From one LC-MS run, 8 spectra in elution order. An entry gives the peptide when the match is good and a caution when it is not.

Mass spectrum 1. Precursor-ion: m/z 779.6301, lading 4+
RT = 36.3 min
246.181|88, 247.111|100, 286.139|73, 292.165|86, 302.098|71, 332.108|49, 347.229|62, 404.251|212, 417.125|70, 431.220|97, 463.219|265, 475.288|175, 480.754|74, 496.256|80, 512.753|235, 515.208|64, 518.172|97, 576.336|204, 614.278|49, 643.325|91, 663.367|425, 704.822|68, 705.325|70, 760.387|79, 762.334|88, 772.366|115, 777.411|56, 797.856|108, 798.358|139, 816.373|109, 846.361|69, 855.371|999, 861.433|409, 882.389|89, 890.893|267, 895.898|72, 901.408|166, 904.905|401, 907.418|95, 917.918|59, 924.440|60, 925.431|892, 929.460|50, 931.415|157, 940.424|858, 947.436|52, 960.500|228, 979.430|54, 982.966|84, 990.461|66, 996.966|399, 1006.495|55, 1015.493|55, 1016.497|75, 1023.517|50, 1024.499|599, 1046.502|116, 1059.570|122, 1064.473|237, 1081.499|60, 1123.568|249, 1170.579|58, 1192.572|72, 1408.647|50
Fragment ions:
- y2+, 246.181
- int. VM(+15.99), 247.111
- int. ADV, 286.139
- b2+, 292.165
- int. DDA, 302.098
- int. TDD, 332.108
- y3+, 347.229
- y4+, 404.251
- int. DDAD, 417.125
- y9-CH4SO++, 431.220
- y9++, 463.219
- y5+, 475.288
- y10-CH4SO++, 480.754
- b4+, 496.256
- y10++, 512.753
- y6+, 576.336
- b5+, 643.325
- y7+, 663.367
- b11++, 704.822
- b11++ iso1, 705.325
- y8-H2O+, 760.387
- b12++, 762.334
- b6+, 772.366
- b13++, 797.856
- b13++ iso1, 798.358
- b14-H2O++, 846.361
- b14++, 855.371
- y9-CH4SO+, 861.433
- b15-H2O++, 895.898
- b7+, 901.408
- b15++, 904.905
- y9-H2O+, 907.418
- y9+, 925.431
- b16-H2O++, 931.415
- b16++, 940.424
- y10-CH4SO+, 960.500
- b27+++, 990.461
- b17++, 996.966
- y10-H2O+, 1006.495
- y10+, 1024.499
- b18++, 1046.502
- y11-CH4SO+, 1059.570
- b8+, 1064.473
- y11+, 1123.568
- b9+, 1192.572
- b11+, 1408.647
Sequences that fit:
1. KYGFFEEYKTDDADVAIVVM(+15.99)N(+0.98)STAGTVK (confidence 99%)
Calculated monoisotopic mass: 3114.4743 Da | Share of listed intensity explained: 87% | Organism: Acetivibrio thermocellus

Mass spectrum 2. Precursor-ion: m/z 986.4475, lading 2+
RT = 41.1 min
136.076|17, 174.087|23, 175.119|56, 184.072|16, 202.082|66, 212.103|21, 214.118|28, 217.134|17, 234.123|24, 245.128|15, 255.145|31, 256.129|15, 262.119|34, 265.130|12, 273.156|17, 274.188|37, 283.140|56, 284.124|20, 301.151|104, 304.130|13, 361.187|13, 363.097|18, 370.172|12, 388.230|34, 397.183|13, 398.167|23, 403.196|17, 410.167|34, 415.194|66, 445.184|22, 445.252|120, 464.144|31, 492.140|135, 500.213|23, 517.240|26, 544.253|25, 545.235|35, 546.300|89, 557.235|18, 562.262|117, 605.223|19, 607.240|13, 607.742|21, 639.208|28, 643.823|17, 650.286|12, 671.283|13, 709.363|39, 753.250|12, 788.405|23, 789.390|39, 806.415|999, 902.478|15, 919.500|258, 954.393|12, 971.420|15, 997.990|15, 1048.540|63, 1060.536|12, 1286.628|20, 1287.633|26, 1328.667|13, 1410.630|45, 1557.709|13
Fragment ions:
- imm Y, 136.076
- a2+, 174.087
- y1+, 175.119
- b2-H2O+, 184.072
- b2+, 202.082
- int. PN, 212.103
- int. VN, 214.118
- int. FP-CO, 217.134
- int. NF-CO, 234.123
- int. FP, 245.128
- int. NF, 262.119
- a3+, 273.156
- y2+, 274.188
- b3-H2O+, 283.140
- b3-NH3+, 284.124
- b3+, 301.151
- int. VNF, 361.187
- int. PNC(+47.98), 363.097
- y3+, 388.230
- b4-H2O+, 397.183
- b4-NH3+, 398.167
- b4+, 415.194
- y4+, 445.252
- int. PNC(+47.98)E, 492.140
- b5-H2O+, 544.253
- b5-NH3+, 545.235
- y5+, 546.300
- b5+, 562.262
- int. PNC(+47.98)EL, 605.223
- y6+, 709.363
- y7-H2O+, 788.405
- y7-NH3+, 789.390
- y7+, 806.415
- y8-NH3+, 902.478
- y8+, 919.500
- y9+, 1048.540
- y12+, 1410.630
- y13+, 1557.709
Sequences that fit:
1. NSVNFPNC(+47.98)ELPYTGNVR (confidence 85%)
Calculated monoisotopic mass: 1970.8792 Da | Share of listed intensity explained: 85% | Organism: Acetivibrio thermocellus

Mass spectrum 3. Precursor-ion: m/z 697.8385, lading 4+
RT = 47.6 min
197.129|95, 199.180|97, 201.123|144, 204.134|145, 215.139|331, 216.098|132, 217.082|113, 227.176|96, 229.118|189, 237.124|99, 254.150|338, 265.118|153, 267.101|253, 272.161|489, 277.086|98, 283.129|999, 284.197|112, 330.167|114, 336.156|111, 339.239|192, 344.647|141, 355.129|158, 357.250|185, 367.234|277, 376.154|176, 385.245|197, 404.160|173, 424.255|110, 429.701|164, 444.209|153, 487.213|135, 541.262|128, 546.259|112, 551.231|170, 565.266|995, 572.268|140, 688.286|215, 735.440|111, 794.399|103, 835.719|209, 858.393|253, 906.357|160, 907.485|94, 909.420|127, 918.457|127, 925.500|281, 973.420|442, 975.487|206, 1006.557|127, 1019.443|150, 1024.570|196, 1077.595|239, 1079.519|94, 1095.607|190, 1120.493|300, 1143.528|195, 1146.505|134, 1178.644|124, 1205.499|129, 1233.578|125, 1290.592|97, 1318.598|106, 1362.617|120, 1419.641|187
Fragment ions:
- int. GIT-H2O, 254.150
- y2+, 267.101
- int. GIT, 272.161
- b3+, 284.197
- y5++, 344.647
- a4+, 357.250
- b4-H2O+, 367.234
- b4+, 385.245
- y3+, 404.160
- y7++, 429.701
- y8++, 487.213
- y4+, 551.231
- y10++, 572.268
- y5+, 688.286
- y7-CH4SO+, 794.399
- y21+++, 835.719
- y7+, 858.393
- y8-CH4SO+, 909.420
- y8+, 973.420
- y10+, 1143.528
Sequences that fit:
1. LGITLENFREDDLEGIDGLHFHTM(+15.99) (confidence 90%)
Calculated monoisotopic mass: 2787.3174 Da | Share of listed intensity explained: 34% | Organism: Thermoclostridium stercorarium

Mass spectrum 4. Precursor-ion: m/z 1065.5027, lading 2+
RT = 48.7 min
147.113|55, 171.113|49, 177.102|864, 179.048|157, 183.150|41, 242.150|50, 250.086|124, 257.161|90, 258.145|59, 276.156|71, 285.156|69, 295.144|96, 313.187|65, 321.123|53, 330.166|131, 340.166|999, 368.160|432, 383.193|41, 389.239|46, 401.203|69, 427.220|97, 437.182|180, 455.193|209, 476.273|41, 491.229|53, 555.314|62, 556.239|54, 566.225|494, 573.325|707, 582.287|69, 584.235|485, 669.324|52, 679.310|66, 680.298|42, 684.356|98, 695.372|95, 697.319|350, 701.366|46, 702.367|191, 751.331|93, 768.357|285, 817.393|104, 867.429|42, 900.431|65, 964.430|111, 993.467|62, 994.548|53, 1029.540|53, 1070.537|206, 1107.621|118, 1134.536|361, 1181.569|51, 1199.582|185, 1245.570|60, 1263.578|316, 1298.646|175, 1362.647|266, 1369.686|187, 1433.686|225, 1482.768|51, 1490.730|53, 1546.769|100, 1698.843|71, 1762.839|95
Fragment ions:
- y1+, 147.113
- int. AV, 171.113
- a1+, 177.102
- y2-H2O+, 258.145
- y2+, 276.156
- int. SEL, 330.166
- a2+, 340.166
- b2+, 368.160
- y3+, 389.239
- int. SELA, 401.203
- int. EPSL, 427.220
- b3-H2O+, 437.182
- b3+, 455.193
- y4+, 476.273
- y5-H2O+, 555.314
- a4+, 556.239
- b4-H2O+, 566.225
- y5+, 573.325
- b4+, 584.235
- a5+, 669.324
- b5-H2O+, 679.310
- y6-H2O+, 684.356
- b5+, 697.319
- y6+, 702.367
- b6+, 768.357
- y7+, 817.393
- b7+, 867.429
- y8-CH4SO+, 900.431
- y8+, 964.430
- y10-CH4SO+, 1070.537
- y10+, 1134.536
- y11-CH4SO+, 1199.582
- y11-H2O+, 1245.570
- y11+, 1263.578
- y12-CH4SO+, 1298.646
- y12+, 1362.647
- y13-CH4SO+, 1369.686
- y13+, 1433.686
- y14-CH4SO+, 1482.768
- y14+, 1546.769
- y16-CH4SO+, 1698.843
- y16+, 1762.839
Sequences that fit:
1. (+57.02)-FYSELAVEGLM(+15.99)DEPSLEK (confidence 70%)

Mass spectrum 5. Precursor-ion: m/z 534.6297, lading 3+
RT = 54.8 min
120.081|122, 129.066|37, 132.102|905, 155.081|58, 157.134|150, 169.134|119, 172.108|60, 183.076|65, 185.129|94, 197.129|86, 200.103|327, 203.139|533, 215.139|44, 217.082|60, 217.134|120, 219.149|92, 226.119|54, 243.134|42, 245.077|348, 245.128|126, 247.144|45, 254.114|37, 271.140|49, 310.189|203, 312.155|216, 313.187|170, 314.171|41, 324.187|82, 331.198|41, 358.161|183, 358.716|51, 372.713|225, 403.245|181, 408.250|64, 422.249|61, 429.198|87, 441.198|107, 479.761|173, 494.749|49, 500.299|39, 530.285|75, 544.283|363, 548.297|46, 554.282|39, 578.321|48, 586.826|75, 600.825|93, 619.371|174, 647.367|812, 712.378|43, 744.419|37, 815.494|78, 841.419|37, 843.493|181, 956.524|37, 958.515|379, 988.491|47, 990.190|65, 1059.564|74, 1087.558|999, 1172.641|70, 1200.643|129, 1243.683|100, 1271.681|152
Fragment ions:
- imm F, 120.081
- y1+, 132.102
- int. PV-CO, 169.134
- int. AQ-CO, 172.108
- y2-H2O+, 185.129
- int. PV, 197.129
- int. AQ, 200.103
- y2+, 203.139
- int. EL-CO, 215.139
- int. DE-CO, 217.082
- int. PF-CO, 217.134
- a2+, 219.149
- int. EL, 243.134
- int. DE, 245.077
- int. PF, 245.128
- b2+, 247.144
- int. AQA, 271.140
- int. PVD, 312.155
- y3-H2O+, 313.187
- y3-NH3+, 314.171
- b5++, 324.187
- y3+, 331.198
- int. DEL, 358.161
- b6++, 372.713
- b3+, 403.245
- b7++, 422.249
- int. DELA, 429.198
- int. PVDE, 441.198
- b8++, 479.761
- b4+, 500.299
- b9++, 544.283
- int. FRPF, 548.297
- int. PVDEL, 554.282
- b10++, 600.825
- a5+, 619.371
- b5+, 647.367
- b6+, 744.419
- a7+, 815.494
- b7+, 843.493
- b8+, 958.515
- a9+, 1059.564
- b9+, 1087.558
- a10+, 1172.641
- b10+, 1200.643
- a11+, 1243.683
- b11+, 1271.681
Sequences that fit:
1. VFRPFPVDELAQAL (confidence 99%)
Calculated monoisotopic mass: 1600.8613 Da | Share of listed intensity explained: 88% | Organism: Acetivibrio thermocellus

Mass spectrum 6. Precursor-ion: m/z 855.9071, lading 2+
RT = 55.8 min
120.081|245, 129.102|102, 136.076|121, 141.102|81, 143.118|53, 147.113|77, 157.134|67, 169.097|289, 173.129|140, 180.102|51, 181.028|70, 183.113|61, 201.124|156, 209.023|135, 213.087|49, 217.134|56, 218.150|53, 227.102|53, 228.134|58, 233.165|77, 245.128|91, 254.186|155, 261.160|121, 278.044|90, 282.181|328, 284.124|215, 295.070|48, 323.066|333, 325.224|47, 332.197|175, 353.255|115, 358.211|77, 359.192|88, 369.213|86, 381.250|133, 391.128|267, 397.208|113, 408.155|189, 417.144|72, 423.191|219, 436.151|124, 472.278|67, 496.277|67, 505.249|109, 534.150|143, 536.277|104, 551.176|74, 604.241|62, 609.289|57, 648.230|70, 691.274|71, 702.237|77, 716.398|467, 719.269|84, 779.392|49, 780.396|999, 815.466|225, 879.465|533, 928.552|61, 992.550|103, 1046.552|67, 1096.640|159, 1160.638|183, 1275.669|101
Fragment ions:
- imm F, 120.081
- y1-H2O+, 129.102
- int. PA-CO, 141.102
- y1+, 147.113
- int. PA, 169.097
- a2+, 181.028
- b2+, 209.023
- int. DP, 213.087
- int. PF-CO, 217.134
- int. NI, 228.134
- int. FI-CO, 233.165
- int. PF, 245.128
- int. FI, 261.160
- int. PAI, 282.181
- int. DPA, 284.124
- a3+, 295.070
- b3+, 323.066
- int. PFI, 358.211
- y3-CH4SO+, 359.192
- int. PAIV, 381.250
- int. IDPA, 397.208
- a4+, 408.155
- y3+, 423.191
- b4+, 436.151
- y4-CH4SO+, 472.278
- int. PFIM(+15.99), 505.249
- b5-NH3+, 534.150
- y4+, 536.277
- b5+, 551.176
- b6+, 648.230
- a7+, 691.274
- b7-NH3+, 702.237
- y6-CH4SO+, 716.398
- b7+, 719.269
- y6+, 780.396
- y7-CH4SO+, 815.466
- y7+, 879.465
- y8-CH4SO+, 928.552
- y8+, 992.550
- y9-NH3+, 1046.552
- y10-CH4SO+, 1096.640
- y10+, 1160.638
- y11+, 1275.669
Sequences that fit:
1. C(+47.98)GNIDPAIVPFIM(+15.99)EK (confidence 85%)
Calculated monoisotopic mass: 1709.8004 Da | Share of listed intensity explained: 78% | Organism: Tepidanaerobacter acetatoxydans

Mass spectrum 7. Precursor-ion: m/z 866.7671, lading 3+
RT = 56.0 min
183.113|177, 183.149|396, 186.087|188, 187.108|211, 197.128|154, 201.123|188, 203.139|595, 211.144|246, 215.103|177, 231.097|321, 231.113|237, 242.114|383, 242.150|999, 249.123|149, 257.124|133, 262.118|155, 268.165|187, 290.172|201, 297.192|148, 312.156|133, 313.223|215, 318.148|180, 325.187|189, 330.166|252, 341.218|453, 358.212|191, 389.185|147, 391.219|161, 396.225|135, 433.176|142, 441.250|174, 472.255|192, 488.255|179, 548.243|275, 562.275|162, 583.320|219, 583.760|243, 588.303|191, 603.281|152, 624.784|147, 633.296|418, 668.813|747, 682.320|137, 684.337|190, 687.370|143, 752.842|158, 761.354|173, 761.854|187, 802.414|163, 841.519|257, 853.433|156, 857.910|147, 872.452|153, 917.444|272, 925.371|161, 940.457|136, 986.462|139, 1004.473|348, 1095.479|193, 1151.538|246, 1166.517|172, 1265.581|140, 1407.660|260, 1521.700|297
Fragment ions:
- int. VT-H2O, 183.113
- int. PL-CO, 183.149
- int. NA, 186.087
- int. VT, 201.123
- y2+, 203.139
- int. PL, 211.144
- int. TE, 231.097
- int. FT-H2O, 231.113
- b3+, 242.150
- int. FT, 249.123
- int. NAA, 257.124
- int. FN, 262.118
- int. GPL, 268.165
- y3+, 290.172
- int. TEV-H2O, 312.156
- a4+, 313.223
- int. AVM(+15.99), 318.148
- int. GGPL, 325.187
- int. TEV, 330.166
- b4+, 341.218
- int. PLF, 358.212
- y4+, 391.219
- int. AVM(+15.99)D, 433.176
- b5+, 488.255
- int. PLFTE, 588.303
- b6+, 603.281
- b12-NH3++, 624.784
- b12++, 633.296
- b13++, 668.813
- int. PLFTEV, 687.370
- b16-NH3++, 752.842
- b16++, 761.354
- b16++ iso1, 761.854
- b8+, 802.414
- b18-NH3++, 857.910
- b9+, 917.444
- b10-H2O+, 986.462
- b10+, 1004.473
- b11+, 1151.538
- b12+, 1265.581
- b14+, 1407.660
- b16+, 1521.700
Sequences that fit:
1. AVAVM(+15.99)DKADSFNAAGGPLFTEVTSAL (confidence 99%)
Calculated monoisotopic mass: 2597.2683 Da | Share of listed intensity explained: 72% | Organism: Acetivibrio thermocellus

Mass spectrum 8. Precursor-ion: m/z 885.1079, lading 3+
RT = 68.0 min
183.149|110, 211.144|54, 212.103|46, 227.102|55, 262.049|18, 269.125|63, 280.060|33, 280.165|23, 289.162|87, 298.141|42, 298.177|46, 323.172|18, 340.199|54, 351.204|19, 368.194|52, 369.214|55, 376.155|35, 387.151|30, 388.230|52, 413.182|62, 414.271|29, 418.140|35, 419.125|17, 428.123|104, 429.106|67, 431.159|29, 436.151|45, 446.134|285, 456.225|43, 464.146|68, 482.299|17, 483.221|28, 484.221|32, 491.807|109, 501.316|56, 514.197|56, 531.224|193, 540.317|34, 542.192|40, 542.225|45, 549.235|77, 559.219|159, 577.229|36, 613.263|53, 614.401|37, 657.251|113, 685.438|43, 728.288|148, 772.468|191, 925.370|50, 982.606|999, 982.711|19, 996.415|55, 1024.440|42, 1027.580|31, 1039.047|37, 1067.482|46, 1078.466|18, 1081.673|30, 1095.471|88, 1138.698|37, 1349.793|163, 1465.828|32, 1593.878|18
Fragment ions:
- int. PI-CO, 183.149
- int. PI, 211.144
- int. PN, 212.103
- int. PE, 227.102
- b2-H2O+, 262.049
- int. PNG, 269.125
- b2+, 280.060
- int. PSI-H2O, 280.165
- y3+, 289.162
- int. APE, 298.141
- int. PSI, 298.177
- int. PNGV, 368.194
- int. PSIA, 369.214
- y4+, 388.230
- int. PEW, 413.182
- int. WED, 431.159
- a4+, 436.151
- b4-H2O+, 446.134
- b4+, 464.146
- int. PISAI, 482.299
- int. APEW, 484.221
- y10++, 491.807
- y5+, 501.316
- int. PEWE, 542.225
- a5+, 549.235
- b5-H2O+, 559.219
- b5+, 577.229
- y6+, 614.401
- int. PEWED, 657.251
- y7+, 685.438
- b7-NH3+, 728.288
- y8+, 772.468
- y10+, 982.606
- y20++, 1039.047
- y11+, 1081.673
- y12+, 1138.698
- y14+, 1349.793
- y16+, 1593.878
Sequences that fit:
1. QC(+47.98)PSIAPEWEDPNGVPISAILVGGR (confidence 85%)
Calculated monoisotopic mass: 2652.2854 Da | Share of listed intensity explained: 74% | Organism: Thermoclostridium stercorarium

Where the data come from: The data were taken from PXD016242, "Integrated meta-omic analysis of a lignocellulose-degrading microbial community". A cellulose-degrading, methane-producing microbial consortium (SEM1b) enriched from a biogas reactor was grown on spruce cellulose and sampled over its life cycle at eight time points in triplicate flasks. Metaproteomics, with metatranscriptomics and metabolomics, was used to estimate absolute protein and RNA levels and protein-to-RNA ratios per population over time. Protease used: trypsin. Fragmentation by HCD; spectra measured on Q Exactive.